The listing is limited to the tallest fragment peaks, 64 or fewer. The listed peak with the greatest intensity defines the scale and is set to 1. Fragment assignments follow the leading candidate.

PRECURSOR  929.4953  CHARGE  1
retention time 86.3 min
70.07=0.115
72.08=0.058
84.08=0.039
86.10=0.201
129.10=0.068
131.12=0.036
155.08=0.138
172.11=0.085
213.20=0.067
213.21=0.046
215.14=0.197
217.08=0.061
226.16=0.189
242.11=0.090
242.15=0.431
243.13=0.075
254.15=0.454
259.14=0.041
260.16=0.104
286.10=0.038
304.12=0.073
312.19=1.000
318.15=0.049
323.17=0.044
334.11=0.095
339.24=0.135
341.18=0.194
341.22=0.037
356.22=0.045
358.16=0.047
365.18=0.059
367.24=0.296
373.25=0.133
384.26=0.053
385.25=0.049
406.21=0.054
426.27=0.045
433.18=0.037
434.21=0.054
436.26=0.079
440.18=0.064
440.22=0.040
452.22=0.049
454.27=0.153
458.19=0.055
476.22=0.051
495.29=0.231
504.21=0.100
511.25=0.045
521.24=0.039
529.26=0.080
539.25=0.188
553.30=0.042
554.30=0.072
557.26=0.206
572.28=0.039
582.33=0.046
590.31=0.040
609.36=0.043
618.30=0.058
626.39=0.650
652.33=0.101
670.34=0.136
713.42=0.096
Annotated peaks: 260.16 is y2; 373.25 is y3; 626.39 is y6; 713.42 is y7; 217.08 is b2; 304.12 is b3; 458.19 is b5; 557.26 is b6; 670.34 is b7; 242.15 is y2-H2O; 609.36 is y6-NH3; 440.18 is b5-H2O; 539.25 is b6-H2O; 652.33 is b7-H2O; 529.26 is a6; 242.11 is internal SPG; 254.15 is internal PGV; 341.18 is internal SPGV; 341.22 is internal VLQ; 367.24 is internal PGVL; 495.29 is internal PGVLQ; 70.07 is P immonium; 72.08 is V immonium; 86.10 is L/I immonium
Top hit: SESPGVLQL
Certainty: confident
Mods: none; Calculated monoisotopic mass: 928.4866 Da; Cleavages seen: 5 of 8; Organism: Homo sapiens; Observed mass: 928.488 Da; Residues the ladder does not order: S1-E2, P4-G5, Q8-L9
Apparently also in the isolation window: GEM[Oxidation]VALPPV (1+), giving 215.14 is y2; 312.19 is y3; 334.11 is b3; 433.18 is b4; 504.21 is b5

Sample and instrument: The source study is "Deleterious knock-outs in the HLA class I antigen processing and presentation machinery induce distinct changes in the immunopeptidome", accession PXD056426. Sample origin: Homo sapiens. Experimental condition: strain: HAP1; material: cultured cells; extract: HLA class I immunopeptides (W6/32 immunoprecipitation). No protease digestion was performed before the peptides were measured. Instrument: Q Exactive HF; fragmentation: HCD.